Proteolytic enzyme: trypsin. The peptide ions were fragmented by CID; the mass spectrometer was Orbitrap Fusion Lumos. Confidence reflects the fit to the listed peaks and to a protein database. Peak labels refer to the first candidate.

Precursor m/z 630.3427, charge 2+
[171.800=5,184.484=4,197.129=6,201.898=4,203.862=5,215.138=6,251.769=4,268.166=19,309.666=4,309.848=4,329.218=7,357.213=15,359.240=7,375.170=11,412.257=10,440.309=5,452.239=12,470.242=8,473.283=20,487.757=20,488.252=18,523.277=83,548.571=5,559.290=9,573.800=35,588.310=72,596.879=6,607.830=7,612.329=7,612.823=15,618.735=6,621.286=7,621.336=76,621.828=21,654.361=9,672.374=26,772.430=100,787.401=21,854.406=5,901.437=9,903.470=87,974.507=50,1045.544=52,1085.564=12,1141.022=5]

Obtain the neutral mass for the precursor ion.
Take the m/z, subtract 1.00728, multiply what remains by 2, and you get 1258.671 Da.

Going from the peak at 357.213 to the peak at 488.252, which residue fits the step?
Difference 131.039, in line with methionine (M) (residue mass 131.040).

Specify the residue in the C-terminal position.
R, that is, arginine.

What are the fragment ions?
359.240 -> y(2) | 473.283 -> y(3) | 588.310 -> y(4) | 772.430 -> y(5) | 903.470 -> y(6) | 452.239 -> y(6)^2+ | 974.507 -> y(7) | 487.757 -> y(7)^2+ | 1045.544 -> y(8) | 523.277 -> y(8)^2+ | 573.800 -> y(9)^2+ | 215.138 -> b(2) | 357.213 -> b(4) | 488.252 -> b(5) | 672.374 -> b(6) | 787.401 -> b(7) | 901.437 -> b(8) | 1085.564 -> b(9) | 197.129 -> b(2)-H2O | 268.166 -> b(3)-H2O | 470.242 -> b(5)-H2O | 654.361 -> b(6)-H2O | 329.218 -> a(4) | 621.336 -> prec-H2O^2+ | 621.828 -> prec-NH3^2+ | 375.170 -> TAAM internal

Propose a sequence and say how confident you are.
ITAAMK[Propionyl]DNK[Propionyl]R
Chance of being right: 85%
Other possibilities: -

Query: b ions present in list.
b2, b4, b5, b6, b7, b8 and b9.